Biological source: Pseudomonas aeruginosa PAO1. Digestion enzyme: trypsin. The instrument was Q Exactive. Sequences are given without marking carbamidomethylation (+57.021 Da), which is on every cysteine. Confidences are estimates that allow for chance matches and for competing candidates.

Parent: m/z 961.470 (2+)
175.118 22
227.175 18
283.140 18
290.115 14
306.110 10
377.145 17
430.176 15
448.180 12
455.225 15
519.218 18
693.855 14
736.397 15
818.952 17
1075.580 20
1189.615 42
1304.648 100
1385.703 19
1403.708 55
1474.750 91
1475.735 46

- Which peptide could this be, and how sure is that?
  AAM(ox)SAAVDNLPEEFATLR [high, 99%]

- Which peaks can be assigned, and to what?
  175.118 y1 | 736.397 y6 | 1075.580 y9 | 1189.615 y10 | 1304.648 y11 | 1403.708 y12 | 1474.750 y13 | 290.115 b3 | 377.145 b4 | 448.180 b5 | 519.218 b6 | 1385.703 y12-H2O | 693.855 y12-NH3²⁺ | 430.176 b5-H2O | 455.225 b6-CH4SO | 306.110 int(AM(ox)S)